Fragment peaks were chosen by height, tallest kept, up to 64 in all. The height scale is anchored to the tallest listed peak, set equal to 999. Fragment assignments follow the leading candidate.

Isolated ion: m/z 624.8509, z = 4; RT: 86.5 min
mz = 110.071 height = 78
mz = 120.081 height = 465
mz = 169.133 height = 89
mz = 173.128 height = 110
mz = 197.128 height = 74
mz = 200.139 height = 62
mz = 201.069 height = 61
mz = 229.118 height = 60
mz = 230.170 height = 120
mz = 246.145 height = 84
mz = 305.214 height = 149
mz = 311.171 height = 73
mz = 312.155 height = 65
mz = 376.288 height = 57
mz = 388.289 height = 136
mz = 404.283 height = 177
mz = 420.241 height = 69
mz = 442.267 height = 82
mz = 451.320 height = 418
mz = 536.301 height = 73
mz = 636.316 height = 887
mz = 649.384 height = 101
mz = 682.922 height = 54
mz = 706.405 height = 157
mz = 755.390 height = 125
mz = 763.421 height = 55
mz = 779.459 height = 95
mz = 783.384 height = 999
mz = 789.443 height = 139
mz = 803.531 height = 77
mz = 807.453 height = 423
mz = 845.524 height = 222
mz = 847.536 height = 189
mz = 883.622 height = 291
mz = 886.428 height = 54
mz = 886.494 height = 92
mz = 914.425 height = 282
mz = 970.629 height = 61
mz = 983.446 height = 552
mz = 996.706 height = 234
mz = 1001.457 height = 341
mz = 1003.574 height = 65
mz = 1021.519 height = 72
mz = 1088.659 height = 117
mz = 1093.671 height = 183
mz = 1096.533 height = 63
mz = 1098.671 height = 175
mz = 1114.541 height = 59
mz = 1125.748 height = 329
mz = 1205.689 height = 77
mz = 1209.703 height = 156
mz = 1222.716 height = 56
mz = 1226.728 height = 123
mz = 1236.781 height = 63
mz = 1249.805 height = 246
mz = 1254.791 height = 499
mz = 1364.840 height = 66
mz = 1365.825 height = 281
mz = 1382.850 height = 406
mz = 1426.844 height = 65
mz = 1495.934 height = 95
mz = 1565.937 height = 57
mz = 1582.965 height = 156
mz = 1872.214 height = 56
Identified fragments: 451.32 y1 | 883.62 y2 | 996.71 y3 | 1125.75 y4 | 1254.79 y5 | 1382.85 y6 | 1495.93 y7 | 1582.97 y8 | 420.24 b1 | 636.32 b3 | 783.38 b4 | 914.43 b5 | 1001.46 b6 | 1114.54 b7 | 1236.78 y5-H2O | 1364.84 y6-H2O | 1365.83 y6-NH3 | 682.92 y6-H2O++ | 1565.94 y8-NH3 | 983.45 b6-H2O | 1096.53 b7-H2O | 755.39 a4 | 886.43 a5 | 120.08 F immonium | 305.21 intact tag
Peptide call: (+304.21)-DTDFMSLQEELK(+304.21)K(+304.21) 0.99
Elemental formula: C92[13C]21H185N19[15N]6O34S; Theoretical neutral mass: 2495.3763 Da; Matched intensity: 61%; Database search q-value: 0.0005; Source protein: Sarcolemmal membrane-associated protein (Slmap, P0C219); Protein positions: 627-639; Organism: Rattus norvegicus; Measured neutral mass: 2495.374 Da; Residues the ladder does not order: T2-D3

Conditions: The sample is from Rattus norvegicus. Recorded for this sample: material: hippocampus; time: young adult (8 weeks old at start); tmt mix: ethanol gavage and water gavage rats; fraction: 1. Enzymatic digestion was performed using trypsin. Source instrument: Q Exactive HF.